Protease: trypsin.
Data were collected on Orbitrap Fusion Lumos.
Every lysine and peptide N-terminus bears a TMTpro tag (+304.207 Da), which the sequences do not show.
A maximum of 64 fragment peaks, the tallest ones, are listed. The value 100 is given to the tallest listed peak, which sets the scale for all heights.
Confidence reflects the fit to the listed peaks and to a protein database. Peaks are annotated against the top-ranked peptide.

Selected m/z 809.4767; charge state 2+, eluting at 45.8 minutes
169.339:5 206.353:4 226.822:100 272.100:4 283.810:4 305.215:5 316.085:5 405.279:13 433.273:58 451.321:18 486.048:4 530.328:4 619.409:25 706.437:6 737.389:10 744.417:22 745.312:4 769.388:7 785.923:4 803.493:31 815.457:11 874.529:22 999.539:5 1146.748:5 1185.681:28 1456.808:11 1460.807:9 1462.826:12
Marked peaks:
433.273,b1
803.493,y5
1185.681,y9
619.409,y3
744.417,b4
874.529,y6
451.321,y1
405.279,a1
815.457,b5
706.437,y4
999.539,b7
305.215,whole tag
530.328,b2
Candidates: {"QPVDAPSPAK": "secure, 99%"}
PTMs: only the fixed ones
Calculated mass: 1616.9383 Da
Precursor error: +0.3 ppm
Matched intensity: 57%
Backbone bonds with an ion: 7 of 9
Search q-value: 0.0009
Precursor neutral mass: 1616.939 Da
Order not fixed by the main ion series: V3-D4, P8-A9